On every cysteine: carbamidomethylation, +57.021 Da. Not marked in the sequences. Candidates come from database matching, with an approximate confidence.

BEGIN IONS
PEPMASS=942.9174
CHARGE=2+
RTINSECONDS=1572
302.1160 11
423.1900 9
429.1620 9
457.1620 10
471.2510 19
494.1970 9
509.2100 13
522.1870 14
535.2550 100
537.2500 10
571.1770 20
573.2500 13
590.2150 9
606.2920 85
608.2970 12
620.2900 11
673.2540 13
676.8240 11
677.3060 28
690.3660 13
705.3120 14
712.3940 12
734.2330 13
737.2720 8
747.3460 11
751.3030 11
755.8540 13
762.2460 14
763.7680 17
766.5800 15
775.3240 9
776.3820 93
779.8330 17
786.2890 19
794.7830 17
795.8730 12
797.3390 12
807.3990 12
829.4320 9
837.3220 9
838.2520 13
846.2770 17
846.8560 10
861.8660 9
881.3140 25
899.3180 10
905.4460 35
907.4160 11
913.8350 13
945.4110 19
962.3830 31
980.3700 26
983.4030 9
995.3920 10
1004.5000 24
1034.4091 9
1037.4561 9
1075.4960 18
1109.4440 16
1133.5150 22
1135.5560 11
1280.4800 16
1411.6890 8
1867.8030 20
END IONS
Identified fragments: 535.26 y5, 606.29 y6, 776.38 y8, 905.45 y9, 1004.50 y10, 881.31 b7, 980.37 b8, 1109.44 b9, 712.39 y8-CH4SO, 457.16 b4-H2O, 962.38 b8-H2O, 302.12 PGM[+15.9949] internal
Candidates, best first:
- ETDENYEVEVAAPGM[+15.9949]SK | probable
Modified residues: oxidation on M15
Theoretical neutral mass: 1883.8095 Da
Precursor error: +5.7 ppm
Matched intensity: 41%
Bond coverage: 5 of 16
Protein: Heat shock protein Hsp20 (Fjoh_4413, A5FBJ9)
Protein positions: 49-65
Protein's organism: Flavobacterium johnsoniae
Neutral mass: 1883.820 Da
Order taken from the database: E1-E7, V10-A11, P13-K17

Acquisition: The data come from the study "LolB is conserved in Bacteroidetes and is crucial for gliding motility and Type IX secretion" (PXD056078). Taxon: Flavobacterium johnsoniae. Digestion protease: trypsin. Run on timsTOF Pro.